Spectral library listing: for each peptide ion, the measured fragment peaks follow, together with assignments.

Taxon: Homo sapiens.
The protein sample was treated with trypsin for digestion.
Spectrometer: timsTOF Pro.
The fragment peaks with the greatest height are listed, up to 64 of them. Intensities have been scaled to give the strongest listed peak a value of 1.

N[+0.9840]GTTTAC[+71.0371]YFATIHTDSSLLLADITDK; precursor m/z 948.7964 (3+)
```
262.141 0.13 (y2)
292.416 0.08
324.139 0.08
339.133 0.19
347.152 0.13
357.137 0.28 (b4-H2O)
358.147 0.10
363.187 0.12 (y3)
375.151 0.16 (b4)
432.175 0.08
440.178 0.22
458.190 0.44 (b5-H2O)
476.202 0.44 (b5)
493.205 0.08
493.218 0.09
511.212 0.14
511.228 0.11
529.226 0.62 (b6-H2O)
530.238 0.10
547.238 0.47 (b6)
556.226 0.11 (internal AC[+71.0371]YF)
591.306 0.21 (y5)
616.254 0.10
662.330 0.33 (y6)
703.267 0.13 (b7-H2O)
721.287 0.29 (b7)
722.276 0.08
764.898 0.29 (y14++)
775.413 0.45 (y7)
776.433 0.10
778.357 0.08
779.328 0.09
794.449 0.09
818.405 0.09
821.434 0.09 (y15++)
871.969 0.19 (y16++)
872.464 0.27 (y16++ isotope)
888.499 0.21 (y8)
892.109 0.17
907.481 0.20 (y17++)
908.507 0.12
926.448 0.10
928.439 0.15
936.773 0.11
936.797 0.20
937.124 0.40
942.790 0.27 (precursor-H2O+++)
943.124 0.67 (precursor-NH3+++)
944.475 0.15
951.209 0.08
964.937 0.13
979.938 0.19
980.539 0.14
981.014 0.67 (y18++)
1031.413 0.10 (b9)
1062.538 0.21 (y19++)
1063.050 0.68
1102.455 0.08 (b10)
1114.563 0.09
1149.571 1.00 (y20++)
1185.089 0.67 (y21++)
1235.613 0.67 (y22++)
1286.132 0.52 (y23++)
1392.746 0.10
```
Match probability: 0.98

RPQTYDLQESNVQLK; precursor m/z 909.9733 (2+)
```
254.162 0.25 (b2)
260.192 0.37 (y2)
288.158 0.23
370.247 0.22 (y3-H2O)
388.257 0.21 (y3)
408.190 0.23
412.186 0.19
416.245 0.22
441.180 0.21
479.188 0.19
482.307 0.26
483.264 0.18 (b4)
501.755 0.16 (b8++)
523.255 0.43
559.271 0.21
566.783 0.21
600.786 0.24 (b10-H2O++)
601.268 0.28
610.298 0.22
622.811 0.24
657.809 0.65 (b11-H2O++)
666.824 0.19 (b11++)
667.307 0.16
683.298 0.18
684.828 0.22
688.419 0.18
707.861 0.19
716.349 0.68 (b12++)
761.362 1.00 (b6)
762.354 0.43
772.293 0.18
772.380 0.23
772.856 0.23
783.353 0.33
791.385 0.25
814.407 0.23
814.910 0.32
830.378 0.19
841.303 0.16
845.924 0.21
856.402 0.17
857.438 0.20
861.927 0.20
861.941 0.17
863.436 0.38
867.335 0.17
869.929 0.49
872.908 0.24
875.883 0.20
879.301 0.19
880.954 0.22
888.465 0.22
888.971 0.31
892.969 0.48
900.973 0.22 (precursor-H2O++)
901.959 0.42
912.910 0.22
1058.581 0.57 (y9)
1059.539 0.19
1181.547 0.18
1253.533 0.18
1403.680 0.20
1432.689 0.20
1433.714 0.17
```
Match probability: 0.95

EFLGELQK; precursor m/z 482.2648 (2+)
```
204.107 0.02
231.116 0.11
240.137 0.04
242.153 0.02 (internal LQ)
243.132 0.02
249.123 0.07 (a2)
249.132 0.02
257.162 0.03 (y2-H2O)
258.145 0.07 (y2-NH3)
259.103 0.02
259.110 0.01 (b2-H2O)
260.172 0.02
260.197 0.02
275.173 0.06 (y2)
277.120 0.02 (b2)
291.148 0.02
300.156 0.13 (internal LGE)
317.183 0.02
348.171 0.05
353.222 0.05
365.183 0.02
367.236 0.02
371.232 0.03 (y3-NH3)
372.196 0.04 (b3-H2O)
385.243 0.02
388.258 0.17 (y3)
400.236 0.01
401.204 0.02
405.231 0.02
410.202 0.03
413.240 0.05 (internal LGEL)
417.227 0.01
428.215 0.05 (internal GELQ)
430.267 0.02
438.246 0.01
447.222 0.02 (b4)
449.212 0.05
477.213 0.10
480.208 0.02
495.287 0.02
499.288 0.02 (y4-H2O)
500.279 0.05 (y4-NH3)
517.302 0.07 (y4)
539.291 0.02
541.297 0.05
549.297 0.01
557.298 0.10 (y5-NH3)
558.295 0.05
574.321 1.00 (y5)
576.318 0.03
576.834 0.02
585.375 0.02
590.303 0.02
595.304 0.02
669.392 0.04 (y6-H2O)
670.374 0.10 (y6-NH3)
675.381 0.02
684.408 0.03
687.302 0.01
687.404 0.49 (y6)
705.322 0.11
707.322 0.02
750.345 0.02
834.475 0.05 (y7)
```
Match probability: 0.99

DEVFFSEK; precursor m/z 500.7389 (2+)
```
181.061 0.01
199.073 0.01
217.083 0.13 (a2)
219.153 0.02
235.110 0.01 (internal FS)
240.137 0.02
245.079 0.16 (b2)
247.144 0.02 (internal VF)
258.147 0.07 (y2-H2O)
267.152 0.04 (internal FF-CO)
268.151 0.02
276.158 0.07 (y2)
280.131 0.01
295.145 0.07 (internal FF)
298.142 0.03
309.156 0.02
316.149 0.01 (a3)
317.149 0.01
318.149 0.01
326.135 0.01 (b3-H2O)
327.169 0.02
344.148 0.04 (b3)
345.179 0.06 (y3-H2O)
346.143 0.03
349.194 0.01
363.189 0.38 (y3)
364.178 0.16
365.162 0.01
382.178 0.07 (internal FFS)
386.172 0.01
392.152 0.02
394.215 0.03 (internal VFF)
445.212 0.01
463.233 0.03
465.213 0.02
474.238 0.02
481.244 0.04 (internal VFFS)
483.224 0.03
491.213 0.01 (b4)
492.247 0.05 (y4-H2O)
493.210 0.07
510.258 0.51 (y4)
511.223 0.03 (internal FFSE)
520.244 0.01
564.284 0.01
576.340 0.02
582.296 0.02
592.275 0.03
610.287 0.02
622.287 0.01
639.317 0.07 (y5-H2O)
657.325 1.00 (y5)
689.377 0.01
689.429 0.02
727.420 0.01
738.379 0.03 (y6-H2O)
756.393 0.58 (y6)
790.467 0.04
867.424 0.03 (y7-H2O)
885.434 0.03 (y7)
887.516 0.01
895.425 0.01
```
Match probability: 0.99